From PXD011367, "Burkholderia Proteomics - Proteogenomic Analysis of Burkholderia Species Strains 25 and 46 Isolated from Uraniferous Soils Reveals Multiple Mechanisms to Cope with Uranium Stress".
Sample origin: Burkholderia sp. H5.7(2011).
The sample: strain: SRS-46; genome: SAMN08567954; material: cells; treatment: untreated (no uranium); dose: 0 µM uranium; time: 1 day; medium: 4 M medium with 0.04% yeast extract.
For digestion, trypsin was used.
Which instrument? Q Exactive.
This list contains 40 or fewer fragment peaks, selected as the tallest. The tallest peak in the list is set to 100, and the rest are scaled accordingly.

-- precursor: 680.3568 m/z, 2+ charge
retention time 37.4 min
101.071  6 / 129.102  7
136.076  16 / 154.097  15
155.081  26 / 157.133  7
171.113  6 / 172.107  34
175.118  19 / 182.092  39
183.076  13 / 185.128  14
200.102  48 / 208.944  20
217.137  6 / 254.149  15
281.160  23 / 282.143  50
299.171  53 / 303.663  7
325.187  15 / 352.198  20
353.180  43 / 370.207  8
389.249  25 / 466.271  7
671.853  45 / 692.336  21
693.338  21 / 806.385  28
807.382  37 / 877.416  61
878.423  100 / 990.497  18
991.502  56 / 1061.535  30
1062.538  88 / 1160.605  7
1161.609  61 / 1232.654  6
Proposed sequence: QAVALANGMDLTR, 99%
Formula: C56H98N18O19S; Precursor error: +1.0 ppm; Bond coverage: 8 of 12; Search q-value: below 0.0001; Precursor neutral mass: 1358.699 Da; Residues whose order the peaks leave open: Q1-A2, G8-D10, L11-T12
Annotated peaks:
mz,ion
175.118,y1
389.249,y3
692.336,y6
806.385,y7
877.416,y8
990.497,y9
1061.535,y10
1160.605,y11
200.102,b2
299.171,b3
370.207,b4
182.092,b2-H2O
183.076,b2-NH3
281.160,b3-H2O
282.143,b3-NH3
352.198,b4-H2O
353.180,b4-NH3
101.071,a1
172.107,a2
157.133,int(AL-CO)
171.113,int(AV)
185.128,int(AL)